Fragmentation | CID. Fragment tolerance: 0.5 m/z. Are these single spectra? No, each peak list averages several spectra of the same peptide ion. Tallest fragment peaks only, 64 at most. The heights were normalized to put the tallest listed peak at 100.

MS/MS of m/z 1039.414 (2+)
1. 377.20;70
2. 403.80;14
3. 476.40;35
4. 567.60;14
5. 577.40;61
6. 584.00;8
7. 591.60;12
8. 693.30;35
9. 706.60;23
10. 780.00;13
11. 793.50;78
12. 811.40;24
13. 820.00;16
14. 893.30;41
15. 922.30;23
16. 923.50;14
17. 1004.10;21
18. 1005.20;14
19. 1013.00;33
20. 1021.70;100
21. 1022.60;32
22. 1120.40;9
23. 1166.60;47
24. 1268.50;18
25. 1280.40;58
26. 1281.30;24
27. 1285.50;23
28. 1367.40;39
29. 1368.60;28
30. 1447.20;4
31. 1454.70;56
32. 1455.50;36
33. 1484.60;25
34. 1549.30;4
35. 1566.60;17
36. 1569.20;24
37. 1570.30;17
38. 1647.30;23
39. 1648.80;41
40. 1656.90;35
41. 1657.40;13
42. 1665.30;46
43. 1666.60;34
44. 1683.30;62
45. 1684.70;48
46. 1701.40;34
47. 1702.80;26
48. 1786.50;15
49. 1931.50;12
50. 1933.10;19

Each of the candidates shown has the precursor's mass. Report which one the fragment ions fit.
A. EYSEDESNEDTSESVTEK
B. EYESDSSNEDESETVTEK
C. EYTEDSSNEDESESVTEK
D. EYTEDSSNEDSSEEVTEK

B
Matched b and y ions stand at 7 for A, 17 for B, 6 for C and 6 for D.

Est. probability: 0.99
Peak identities:
* 793.50 = y7
* 377.20 = y3
* 577.40 = y5
* 1280.40 = y11
* 1454.70 = y13
* 1684.70 = b15-NH3
* 1166.60 = y10
* 893.30 = y16++
* 1367.40 = y12
* 1455.50 = y13 isotope
* 1656.90 = y15
* 476.40 = y4
* 693.30 = b6-H2O
* 1368.60 = y12 isotope
* 1484.60 = b13-NH3
* 1281.30 = y11 isotope
* 922.30 = y8
* 706.60 = y6
* 1285.50 = b11
* 1268.50 = b11-NH3
* 820.00 = y15-H2O++
* 584.00 = y10++